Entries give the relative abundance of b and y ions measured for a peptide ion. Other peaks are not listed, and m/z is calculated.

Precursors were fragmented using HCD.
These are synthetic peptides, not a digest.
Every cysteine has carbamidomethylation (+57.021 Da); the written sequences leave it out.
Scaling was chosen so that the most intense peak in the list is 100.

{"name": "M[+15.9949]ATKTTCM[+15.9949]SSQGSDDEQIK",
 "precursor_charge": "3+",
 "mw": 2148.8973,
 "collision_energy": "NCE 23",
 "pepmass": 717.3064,
 "mz": [147.113,219.080,260.197,320.127,405.678,479.196,510.236,517.298,522.712,553.752,566.228,597.268,630.257,632.325,658.768,670.785,702.284,747.352,750.801,759.797,810.348,834.384,881.832,891.405,915.896,957.384,966.420,1001.938,1019.464,1044.416,1106.496,1131.448,1193.528],
 "rel_int": [12,16,4,4,4,16,16,6,18,8,10,4,22,6,14,6,6,14,6,4,8,24,4,100,8,12,20,6,35,8,14,14,12],
 "ion": ["y1","b2","y2","b3","b7++","b8++","y9++","y4","b9++","y10++","b10++","y11++","b11++","y5","b12++","y12++","b13++","y6","y13++","b14++","b7","y7","b16++","y8","y16++","b8","y17++","y18++","y9","b9","y10","b10","y11"]}

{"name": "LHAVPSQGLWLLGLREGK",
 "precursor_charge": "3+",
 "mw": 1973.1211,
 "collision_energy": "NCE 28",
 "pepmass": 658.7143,
 "mz": [147.113,204.134,251.150,322.187,333.177,386.737,395.714,421.256,443.279,452.256,489.278,536.319,545.296,601.838,602.362,659.383,685.401,728.917,733.399,772.468,777.444,790.421,826.978,862.496,885.552,886.004,903.505,1071.631,1089.584,1202.668,1241.736],
 "rel_int": [3,5,54,31,2,6,7,24,5,4,4,9,13,6,6,94,2,2,3,37,100,17,20,55,23,2,24,17,10,3,4],
 "ion": ["y1","y2","b2","b3","y3","y7++","b8++","b4","y8++","b9++","y4","y9++","b10++","b11++","y5","y6","y12++","y13++","b7","y7","y14++","b8","y15++","y16++","y8","b16++","b9","y9","b10","b11","y11"]}

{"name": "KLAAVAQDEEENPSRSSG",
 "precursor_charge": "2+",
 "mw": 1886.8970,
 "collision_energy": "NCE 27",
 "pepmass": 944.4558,
 "mz": [242.186,313.223,384.261,406.204,483.329,493.237,554.366,590.289,682.425,703.295,704.332,752.829,797.452,819.908,823.866,833.375,863.424,880.408,906.940,926.494,962.417,1055.537,1091.460,1184.579,1206.487,1298.622,1334.546,1405.583,1504.651,1646.725],
 "rel_int": [18,26,39,7,100,6,43,81,25,4,44,3,38,41,10,24,21,15,28,15,21,11,44,16,38,24,31,72,9,4],
 "ion": ["b2","b3","b4","y4","b5","y5","b6","y6","b7","y13++","y7","y14++","b8","b15++","y16++","y8","b16++","y17++","b17++","b9","y9","b10","y10","b11","y11","b12","y12","y13","y14","y16"]}

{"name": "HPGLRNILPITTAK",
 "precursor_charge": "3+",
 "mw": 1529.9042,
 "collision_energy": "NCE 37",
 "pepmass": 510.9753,
 "mz": [147.113,218.150,235.119,281.166,315.695,319.198,338.188,394.730,405.224,420.245,428.779,451.272,485.800,499.798,533.329,556.340,606.864,630.382,648.904,692.907,697.430,743.466,788.453,901.537,1111.673],
 "rel_int": [100,78,87,2,8,49,12,30,2,56,5,81,2,35,23,19,7,91,21,2,92,7,10,31,2],
 "ion": ["y1","y2","b2","b5++","y6++","y3","b6++","b7++","b4","y4","y8++","b8++","y9++","b9++","y5","b10++","b11++","y6","y12++","b13++","y13++","y7","b7","b8","b10"]}

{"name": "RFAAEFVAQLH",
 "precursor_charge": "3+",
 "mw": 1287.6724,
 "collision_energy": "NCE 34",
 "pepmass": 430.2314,
 "mz": [156.077,234.632,269.161,304.177,375.214,397.219,446.251,468.257,567.325,575.294,714.393,722.362,821.430],
 "rel_int": [81,1,37,3,14,6,36,44,12,100,2,35,2],
 "ion": ["y1","y4++","y2","b2","b3","y3","b4","y4","y5","b5","y6","b6","b7"]}

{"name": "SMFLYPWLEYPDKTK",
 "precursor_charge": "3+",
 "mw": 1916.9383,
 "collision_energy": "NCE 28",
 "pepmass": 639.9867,
 "mz": [147.113,219.080,248.160,294.671,366.148,376.203,376.255,479.232,588.335,590.306,638.832,642.296,720.364,751.398,776.906,850.440,880.441,993.525,1179.604,1276.657,1439.721],
 "rel_int": [2,38,4,1,18,2,4,3,15,5,100,1,69,10,17,56,12,11,5,26,3],
 "ion": ["y1","b2","y2","y5++","b3","y6++","y3","b4","y5","y9++","y10++","b5","y11++","y6","y12++","y13++","y7","y8","y9","y10","y11"]}

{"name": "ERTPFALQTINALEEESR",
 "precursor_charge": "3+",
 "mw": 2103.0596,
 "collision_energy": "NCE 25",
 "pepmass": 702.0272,
 "mz": [175.119,262.151,286.151,351.682,391.194,408.224,472.253,474.225,520.236,522.777,579.319,636.341,645.320,649.279,671.859,701.862,702.357,762.363,792.923,815.441,833.400,943.500,947.443,1044.547,1060.527,1157.631,1161.575,1289.633,1342.711],
 "rel_int": [4,8,2,2,6,11,12,3,15,35,4,12,3,35,37,77,93,44,3,34,29,21,100,22,18,8,24,7,3],
 "ion": ["y1","y2","b2","b6++","y3","b7++","b8++","y8++","y4","b9++","b10++","b11++","y11++","y5","b12++","y12++","b6","y6","b14++","b7","y7","b8","y8","b9","y9","b10","y10","y11","b12"]}

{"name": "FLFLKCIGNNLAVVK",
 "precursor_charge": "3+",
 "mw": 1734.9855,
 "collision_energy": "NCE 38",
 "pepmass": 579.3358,
 "mz": [147.113,173.128,246.181,261.160,345.250,408.228,416.287,529.371,608.348,643.414,738.424,757.457,809.438,814.478,927.562,1087.593,1215.688],
 "rel_int": [100,15,58,99,28,13,39,15,19,13,5,10,5,53,32,45,13],
 "ion": ["y1","y3++","y2","b2","y3","b3","y4","y5","y11++","y6","y13++","y7","b6","y8","y9","y10","y11"]}

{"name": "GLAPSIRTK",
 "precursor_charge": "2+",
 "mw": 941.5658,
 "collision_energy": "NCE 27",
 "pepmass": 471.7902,
 "mz": [171.113,242.150,351.219,386.737,404.262,517.346,604.378,701.430,772.468],
 "rel_int": [40,19,100,55,1,2,11,81,17],
 "ion": ["b2","b3","y6++","y7++","y3","y4","y5","y6","y7"]}

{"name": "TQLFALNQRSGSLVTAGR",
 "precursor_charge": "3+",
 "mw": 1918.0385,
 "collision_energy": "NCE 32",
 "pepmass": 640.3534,
 "mz": [175.119,230.114,303.178,343.198,404.225,502.286,503.294,561.303,566.315,616.378,623.337,679.879,715.397,760.431,788.931,845.473,847.463,909.503],
 "rel_int": [8,46,1,10,5,3,3,2,9,2,23,20,41,2,82,100,5,2],
 "ion": ["y1","b2","y3","b3","y4","y10++","y5","b5","y11++","y6","y12++","y13++","y14++","y8","y15++","y16++","y9","y17++"]}